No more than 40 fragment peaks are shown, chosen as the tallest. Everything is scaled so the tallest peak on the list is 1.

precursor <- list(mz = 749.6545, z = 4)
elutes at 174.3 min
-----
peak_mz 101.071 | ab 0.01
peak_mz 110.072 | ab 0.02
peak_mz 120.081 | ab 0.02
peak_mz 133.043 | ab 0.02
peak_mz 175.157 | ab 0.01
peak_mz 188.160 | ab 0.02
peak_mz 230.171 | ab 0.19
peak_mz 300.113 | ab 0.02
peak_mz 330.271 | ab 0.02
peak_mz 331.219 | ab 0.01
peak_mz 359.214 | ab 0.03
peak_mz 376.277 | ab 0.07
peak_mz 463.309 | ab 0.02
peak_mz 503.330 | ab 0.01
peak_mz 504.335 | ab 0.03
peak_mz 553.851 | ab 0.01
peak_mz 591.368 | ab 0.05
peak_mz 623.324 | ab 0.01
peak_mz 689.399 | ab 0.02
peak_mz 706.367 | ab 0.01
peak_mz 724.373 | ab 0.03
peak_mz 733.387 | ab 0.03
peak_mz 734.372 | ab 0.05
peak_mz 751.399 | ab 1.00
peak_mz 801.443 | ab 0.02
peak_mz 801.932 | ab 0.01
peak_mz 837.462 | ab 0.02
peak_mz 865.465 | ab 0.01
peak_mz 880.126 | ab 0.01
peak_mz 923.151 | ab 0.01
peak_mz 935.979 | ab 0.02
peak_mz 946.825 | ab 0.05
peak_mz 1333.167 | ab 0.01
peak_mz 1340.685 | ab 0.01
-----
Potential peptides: {"[TMT6plex]-EYTTIC[Carbamidomethyl]RLESFMETGK[TMT6plex]GASK[TMT6plex]": 0.99}
Theoretical neutral mass: 2994.5763 Da
Precursor error: +4.2 ppm
Cleavages seen: 10 of 19
Measured neutral mass: 2994.589 Da
Order not fixed by the main ion series: Y2-T3, C6-L8, E9-E13, G15-K16, G17-A18
Peak identities: y1 +K[TMT6plex] = 376.277, y2 +S = 463.309, y4 +GA = 591.368, y6²⁺ +GK[TMT6plex] = 503.330, y7²⁺ +T = 553.851, y12²⁺ = 865.465, b1 +[TMT6plex]-E = 359.214, b3 +YT = 623.324, b4 +T = 724.373, b5 +I = 837.462, b4-H2O = 706.367, a1 = 331.219, F immonium = 120.081, C(cam) immonium = 133.043, intact tag = 230.171

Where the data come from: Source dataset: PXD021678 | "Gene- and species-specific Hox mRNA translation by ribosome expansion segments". The biological source of the sample is Mus musculus. Experimental condition: strain: C3H/10T1/2; material: cell lysate; extract: 4xS1m aptamer RNA pulldown, RNase A eluate. Protease used: trypsin. Fragmentation by HCD; spectra measured on LTQ Orbitrap Elite.